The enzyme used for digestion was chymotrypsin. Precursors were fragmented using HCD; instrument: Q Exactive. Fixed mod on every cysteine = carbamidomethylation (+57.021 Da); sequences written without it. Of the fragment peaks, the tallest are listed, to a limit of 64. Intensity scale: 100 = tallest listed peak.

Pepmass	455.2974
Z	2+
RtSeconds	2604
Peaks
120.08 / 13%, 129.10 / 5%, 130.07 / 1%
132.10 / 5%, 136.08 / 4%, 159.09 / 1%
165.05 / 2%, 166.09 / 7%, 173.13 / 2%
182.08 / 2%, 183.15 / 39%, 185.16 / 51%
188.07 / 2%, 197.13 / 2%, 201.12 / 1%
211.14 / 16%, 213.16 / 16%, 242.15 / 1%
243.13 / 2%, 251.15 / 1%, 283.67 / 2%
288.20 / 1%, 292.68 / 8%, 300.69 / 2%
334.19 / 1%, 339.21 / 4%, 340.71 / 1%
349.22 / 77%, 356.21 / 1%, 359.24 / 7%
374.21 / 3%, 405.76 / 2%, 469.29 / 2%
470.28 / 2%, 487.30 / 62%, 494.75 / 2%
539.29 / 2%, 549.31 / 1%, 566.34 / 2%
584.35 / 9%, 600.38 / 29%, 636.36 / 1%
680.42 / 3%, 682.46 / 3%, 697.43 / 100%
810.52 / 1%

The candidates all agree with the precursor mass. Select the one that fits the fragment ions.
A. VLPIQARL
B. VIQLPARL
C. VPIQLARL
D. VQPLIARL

Pick A, VLPIQARL. Matched b and y ions per candidate: 11 for A, 8 for B, 8 for C and 6 for D.

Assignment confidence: 99%
Annotation:
- y1, 132.10
- int LP-28, 183.15
- a2, 185.16
- int LP, 211.14
- b2, 213.16
- int IQ, 242.15
- y2, 288.20
- y5^2+, 300.69
- y6-17^2+, 340.71
- y6^2+, 349.22
- int QAR, 356.21
- y3, 359.24
- y7^2+, 405.76
- y4-18, 469.29
- y4, 487.30
- int PIQAR, 566.34
- y5, 600.38
- y6, 697.43
- y7, 810.52